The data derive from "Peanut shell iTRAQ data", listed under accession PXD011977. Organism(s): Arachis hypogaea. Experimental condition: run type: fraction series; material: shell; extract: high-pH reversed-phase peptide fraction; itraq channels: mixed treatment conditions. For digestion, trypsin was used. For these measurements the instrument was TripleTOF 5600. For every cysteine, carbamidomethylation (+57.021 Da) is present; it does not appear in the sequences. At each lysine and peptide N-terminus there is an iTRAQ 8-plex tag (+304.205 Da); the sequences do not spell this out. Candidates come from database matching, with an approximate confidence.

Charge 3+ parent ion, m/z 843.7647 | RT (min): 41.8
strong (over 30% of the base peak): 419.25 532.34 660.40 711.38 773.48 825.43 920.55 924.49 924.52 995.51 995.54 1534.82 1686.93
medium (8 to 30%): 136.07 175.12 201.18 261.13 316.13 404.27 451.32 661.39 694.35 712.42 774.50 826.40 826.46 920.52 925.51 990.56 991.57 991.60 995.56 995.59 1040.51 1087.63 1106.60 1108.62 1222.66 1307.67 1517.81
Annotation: [(136.07, "Y immonium"), (175.12, "y1"), (261.13, "internal PY"), (316.13, "internal NSN"), (419.25, "b1"), (532.34, "b2"), (660.40, "b3"), (694.35, "y5-NH3"), (711.38, "y5"), (773.48, "b4"), (825.43, "y6"), (920.55, "b5"), (924.49, "y7"), (991.60, "b6"), (995.54, "y8"), (1106.60, "b7"), (1108.62, "y9"), (1222.66, "y10"), (1307.67, "b9"), (1517.81, "b11-NH3"), (1534.82, "b11"), (1686.93, "b13-H2O")]
Sequences that fit:
* NIQIFADNSNLAVNPYYIR, 0.99
Modifications: only the fixed ones | Elemental formula: C108[13C]7H177N30[15N]O33 | Mass error: -24.0 ppm | Bond coverage: 14 of 18